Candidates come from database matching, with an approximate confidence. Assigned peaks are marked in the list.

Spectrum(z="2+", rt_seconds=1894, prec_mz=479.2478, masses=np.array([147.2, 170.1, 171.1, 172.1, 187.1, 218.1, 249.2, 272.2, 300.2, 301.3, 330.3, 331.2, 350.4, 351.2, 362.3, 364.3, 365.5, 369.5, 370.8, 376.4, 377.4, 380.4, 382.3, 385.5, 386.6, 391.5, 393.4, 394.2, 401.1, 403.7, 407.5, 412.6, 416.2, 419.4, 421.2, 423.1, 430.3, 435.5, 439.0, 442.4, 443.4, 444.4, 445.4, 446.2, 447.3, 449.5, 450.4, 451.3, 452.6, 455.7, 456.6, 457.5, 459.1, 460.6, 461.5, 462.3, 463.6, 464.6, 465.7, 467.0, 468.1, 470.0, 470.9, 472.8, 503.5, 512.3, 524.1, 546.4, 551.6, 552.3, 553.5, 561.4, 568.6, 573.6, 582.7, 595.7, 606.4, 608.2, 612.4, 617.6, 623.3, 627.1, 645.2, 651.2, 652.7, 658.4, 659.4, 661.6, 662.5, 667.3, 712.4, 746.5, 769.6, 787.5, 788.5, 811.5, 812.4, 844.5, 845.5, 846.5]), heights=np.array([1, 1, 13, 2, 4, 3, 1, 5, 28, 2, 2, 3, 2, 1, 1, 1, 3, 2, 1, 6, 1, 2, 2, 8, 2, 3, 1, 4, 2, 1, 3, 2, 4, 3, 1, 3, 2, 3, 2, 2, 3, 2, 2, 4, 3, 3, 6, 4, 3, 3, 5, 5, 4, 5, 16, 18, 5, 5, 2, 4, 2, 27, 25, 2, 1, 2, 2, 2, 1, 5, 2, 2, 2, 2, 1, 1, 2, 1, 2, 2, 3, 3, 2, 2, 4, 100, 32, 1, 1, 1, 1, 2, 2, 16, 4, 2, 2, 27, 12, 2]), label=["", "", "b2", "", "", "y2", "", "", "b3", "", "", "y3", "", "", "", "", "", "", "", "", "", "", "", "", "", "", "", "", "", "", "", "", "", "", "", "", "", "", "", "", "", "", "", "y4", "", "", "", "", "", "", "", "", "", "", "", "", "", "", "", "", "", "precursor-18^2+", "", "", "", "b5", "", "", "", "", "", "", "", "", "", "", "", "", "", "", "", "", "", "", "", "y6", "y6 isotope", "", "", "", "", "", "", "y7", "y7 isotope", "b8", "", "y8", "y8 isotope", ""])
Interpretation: IGEPDDIAK, probability 99%
Modified residues: none
Chemical formula: C41H68N10O16
Theoretical neutral mass: 956.4815 Da
Precursor mass error: -0.4 ppm
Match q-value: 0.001
Observed mass: 956.481 Da

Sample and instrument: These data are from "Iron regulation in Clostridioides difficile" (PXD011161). The sample derives from Clostridioides difficile 050-P50-2011. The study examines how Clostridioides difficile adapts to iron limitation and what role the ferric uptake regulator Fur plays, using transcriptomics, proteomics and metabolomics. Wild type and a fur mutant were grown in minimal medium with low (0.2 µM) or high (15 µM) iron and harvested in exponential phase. Recorded for this sample: material: cells (cytoplasmic proteome); genotype: wild type; treatment: low iron; dose: 0.2 µM iron; time: exponential growth phase; medium: Clostridium difficile minimal medium (CDMM). Proteolysis: trypsin. The peptide ions were fragmented by CID; the mass spectrometer was LTQ Orbitrap Elite. MS2 resolution: low (0.5 m/z tolerance).